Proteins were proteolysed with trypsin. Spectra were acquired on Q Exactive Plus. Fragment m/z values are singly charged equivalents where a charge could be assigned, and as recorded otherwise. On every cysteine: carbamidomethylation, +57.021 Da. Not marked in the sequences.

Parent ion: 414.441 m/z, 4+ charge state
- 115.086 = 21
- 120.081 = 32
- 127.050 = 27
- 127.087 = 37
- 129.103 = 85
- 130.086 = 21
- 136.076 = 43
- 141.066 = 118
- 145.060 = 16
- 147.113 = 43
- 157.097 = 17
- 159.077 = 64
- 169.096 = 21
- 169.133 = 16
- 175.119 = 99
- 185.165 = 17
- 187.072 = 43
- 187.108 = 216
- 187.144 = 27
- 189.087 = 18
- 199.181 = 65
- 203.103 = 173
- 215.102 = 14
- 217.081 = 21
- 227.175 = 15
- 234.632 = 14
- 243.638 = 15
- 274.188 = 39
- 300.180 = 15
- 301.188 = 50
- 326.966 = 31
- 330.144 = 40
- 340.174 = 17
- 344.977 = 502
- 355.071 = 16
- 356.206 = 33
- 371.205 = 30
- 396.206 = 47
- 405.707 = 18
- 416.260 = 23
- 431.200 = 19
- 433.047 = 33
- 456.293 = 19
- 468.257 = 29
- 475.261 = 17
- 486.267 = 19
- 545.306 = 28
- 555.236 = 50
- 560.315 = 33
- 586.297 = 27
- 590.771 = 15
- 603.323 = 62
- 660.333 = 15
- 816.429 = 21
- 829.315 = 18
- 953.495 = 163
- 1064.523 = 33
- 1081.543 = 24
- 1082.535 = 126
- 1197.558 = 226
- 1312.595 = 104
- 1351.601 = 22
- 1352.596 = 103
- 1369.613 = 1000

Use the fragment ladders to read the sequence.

The precursor at m/z 414.441 with charge 4+ has a neutral mass of 1653.735 Da.

In the y series, reading runs from the C-terminus and begins at water plus a proton (19.018):
y1 175.119: +156.101 = R
y3 416.260: +241.141 = maybe L/I + Q; order not shown
y4 545.306: +129.046 = E
y5 660.333: +115.027 = D
y6 816.429: +156.096 = R
y7 953.495: +137.066 = H
y8 1082.535: +129.040 = E
y9 1197.558: +115.023 = D
y10 1312.595: +115.037 = D
y11 1369.613: +57.018 = G
Delta mass, final y ion to intact peptide (MH+): 285.13 = maybe E + R, or V + W; order not shown

Result: [gap 285.13]GDDEHRDE[gap 241.141]R, incomplete where a mass is shown.

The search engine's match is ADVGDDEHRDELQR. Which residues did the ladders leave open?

Gap 285.13 -> ADV (285.132)
Gap 241.141 -> LQ (241.143)
The peptide's calculated mass is 1653.734 Da.

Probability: 0.99
Peak labels:
- 1369.61: y11
- 1197.56: y9
- 187.11: internal DV-CO
- 953.50: y7
- 1082.54: y8
- 1312.60: y10
- 175.12: y1
- 129.10: internal VG-CO
- 159.08: a2
- 187.07: b2
- 1064.52: y8-H2O
- 545.31: y4
- 416.26: y3
- 1351.60: y11-H2O
- 816.43: y6
- 157.10: internal VG
- 590.77: y9-NH3²⁺
- 660.33: y5
- 215.10: internal DV